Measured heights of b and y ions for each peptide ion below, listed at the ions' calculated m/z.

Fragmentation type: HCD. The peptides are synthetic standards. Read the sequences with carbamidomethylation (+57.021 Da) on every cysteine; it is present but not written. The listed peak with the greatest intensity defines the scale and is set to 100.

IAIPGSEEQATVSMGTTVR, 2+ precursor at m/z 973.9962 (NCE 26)
<pre>
175.119,1.1 "y1"
185.128,4.1 "b2"
298.213,2.6 "b3"
375.235,0.6 "y3"
452.287,0.3 "b5"
533.304,2.2 "y5"
664.345,1.3 "y6"
668.361,0.5 "b7"
751.377,6.0 "y7"
825.394,100.0 "y16^2"
850.445,2.5 "y8"
881.936,11.4 "y17^2"
917.454,0.3 "y18^2"
925.463,0.5 "b9"
951.493,3.4 "y9"
996.500,1.4 "b10"
1022.530,3.4 "y10"
1150.589,2.0 "y11"
1196.616,0.6 "b12"
1279.631,1.9 "y12"
1408.674,0.5 "y13"
1495.706,0.5 "y14"
1552.727,0.5 "y15"
1649.780,4.7 "y16"
</pre>

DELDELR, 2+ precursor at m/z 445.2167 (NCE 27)
<pre>
175.119,9.1 "y1"
245.077,58.5 "b2"
266.640,0.5 "y4^2"
288.203,19.5 "y2"
323.182,3.9 "y5^2"
358.161,3.5 "b3"
417.246,22.3 "y3"
473.188,0.8 "b4"
532.273,71.7 "y4"
602.230,0.3 "b5"
645.357,100.0 "y5"
774.399,1.2 "y6"
</pre>

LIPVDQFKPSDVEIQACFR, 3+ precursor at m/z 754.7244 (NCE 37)
<pre>
175.119,18.9 "y1"
227.175,13.7 "b2"
482.218,12.6 "y3"
553.255,33.0 "y4"
681.314,48.0 "y5"
794.398,29.5 "y6"
923.440,26.4 "y7"
1022.509,17.2 "y8"
1137.536,8.7 "y9"
1224.568,8.4 "y10"
1321.620,100.0 "y11"
1449.715,8.3 "y12"
</pre>

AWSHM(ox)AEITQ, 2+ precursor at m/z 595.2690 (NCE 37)
<pre>
147.076,100.0 "y1"
248.124,79.2 "y2"
258.124,7.9 "b2"
482.215,22.3 "b4"
629.250,18.5 "b5"
700.287,20.5 "b6"
829.330,46.7 "b7"
942.414,10.3 "b8"
</pre>

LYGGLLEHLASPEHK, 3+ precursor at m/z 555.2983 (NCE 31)
<pre>
147.113,6.5 "y1"
277.155,13.3 "b2"
284.172,11.4 "y2"
334.176,1.9 "b3"
391.198,2.4 "b4"
413.214,1.9 "y3"
459.743,5.1 "y8^2"
504.282,1.0 "b5"
510.267,9.2 "y4"
524.265,2.9 "y9^2"
580.807,5.7 "y10^2"
597.299,7.2 "y5"
626.340,1.3 "b12^2"
637.349,2.7 "y11^2"
665.859,6.9 "y12^2"
668.336,10.5 "y6"
694.370,100.0 "y13^2"
775.902,40.0 "y14^2"
781.420,7.6 "y7"
883.467,4.8 "b8"
918.479,7.7 "y8"
1047.522,4.0 "y9"
1160.606,1.9 "y10"
</pre>

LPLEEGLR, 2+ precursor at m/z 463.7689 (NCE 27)
<pre>
175.119,1.9 "y1"
211.144,10.9 "b2"
324.228,1.5 "b3"
345.224,2.6 "y3"
358.701,2.7 "y6^2"
407.227,100.0 "y7^2"
453.271,0.8 "b4"
474.267,5.3 "y4"
582.313,1.2 "b5"
603.310,11.7 "y5"
639.335,10.6 "b6"
716.394,20.7 "y6"
813.446,11.9 "y7"
</pre>